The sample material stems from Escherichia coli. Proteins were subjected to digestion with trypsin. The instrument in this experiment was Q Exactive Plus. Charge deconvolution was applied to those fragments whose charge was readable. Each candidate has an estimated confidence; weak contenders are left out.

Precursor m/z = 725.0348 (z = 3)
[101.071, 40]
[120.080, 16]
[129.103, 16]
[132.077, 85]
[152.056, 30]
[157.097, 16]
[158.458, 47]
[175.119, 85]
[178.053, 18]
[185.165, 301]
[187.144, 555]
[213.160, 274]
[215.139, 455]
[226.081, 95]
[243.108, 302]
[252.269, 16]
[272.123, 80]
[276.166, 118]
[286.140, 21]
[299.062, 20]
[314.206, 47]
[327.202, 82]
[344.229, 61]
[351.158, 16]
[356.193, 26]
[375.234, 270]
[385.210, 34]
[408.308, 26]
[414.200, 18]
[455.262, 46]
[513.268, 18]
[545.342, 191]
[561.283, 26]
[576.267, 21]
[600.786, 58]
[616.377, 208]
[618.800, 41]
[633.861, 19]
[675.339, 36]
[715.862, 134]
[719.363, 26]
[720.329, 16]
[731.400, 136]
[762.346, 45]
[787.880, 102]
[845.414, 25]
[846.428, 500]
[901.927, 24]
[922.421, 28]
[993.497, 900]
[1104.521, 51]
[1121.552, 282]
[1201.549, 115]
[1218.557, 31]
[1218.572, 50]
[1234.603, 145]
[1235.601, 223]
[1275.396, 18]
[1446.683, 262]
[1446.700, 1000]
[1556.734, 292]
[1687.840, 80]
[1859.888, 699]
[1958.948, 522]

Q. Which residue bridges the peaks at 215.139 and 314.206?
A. Taking the difference yields 99.067, in agreement with valine (V), residue mass 99.068.

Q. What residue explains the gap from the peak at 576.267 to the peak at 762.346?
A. The gap comes to 186.079. The residue that fits is tryptophan (W), residue mass 186.079.

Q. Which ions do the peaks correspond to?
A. 175.119: y1, 576.267: y5, 762.346: y6, 1234.603: y11, 1446.700: y13, 787.880: y14(2+), 1687.840: y15, 901.927: y16(2+), 1859.888: y17, 1958.948: y18, 215.139: b2, 314.206: b3, 1556.734: y14-H2O, 187.144: a2, 719.363: p-NH3(3+), 129.103: internal VG-CO, 157.097: internal VG, 185.165: internal LV-CO, 213.160: internal LV, 272.123: internal VGD, 286.140: internal GDL, 385.210: internal LVGD, 414.200: internal GDLQ, 101.071: immonium Q

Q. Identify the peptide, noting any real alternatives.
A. {"TLVGDLQPDSGTVKWSENAR": 0.99}

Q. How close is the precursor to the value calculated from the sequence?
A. Using the theoretical m/z of 725.0343, one obtains an error of +0.7 ppm.